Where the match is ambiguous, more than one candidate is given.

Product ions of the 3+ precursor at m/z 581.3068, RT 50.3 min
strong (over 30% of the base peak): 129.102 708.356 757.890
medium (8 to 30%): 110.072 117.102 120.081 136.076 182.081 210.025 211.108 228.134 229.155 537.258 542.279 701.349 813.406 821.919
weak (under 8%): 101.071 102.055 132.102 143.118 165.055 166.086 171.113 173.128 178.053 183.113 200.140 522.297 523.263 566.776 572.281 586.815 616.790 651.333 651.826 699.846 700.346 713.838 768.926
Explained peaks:
101.071 imm. Q
102.055 imm. E
132.102 y1
200.140 a2
211.108 b2-NH3
228.134 b2
522.297 y9++
586.815 y10++
651.333 y11++
699.846 y12-NH3++
700.346 y12-NH3++ isotope
708.356 y12++
757.890 y13++
813.406 y14-NH3++
821.919 y14++
First choice: VQVNEETGNRRPVML (0.99)
Modified residues: none; Formula: C72H124N24O24S; Theoretical neutral mass: 1740.8941 Da; Explained intensity: 53%; Backbone bonds with an ion: 7 of 14; Protein's organism: Homo sapiens

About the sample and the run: Sample from Homo sapiens. Proteins were proteolysed with chymotrypsin. Fragmentation: HCD; instrument: Q Exactive Plus.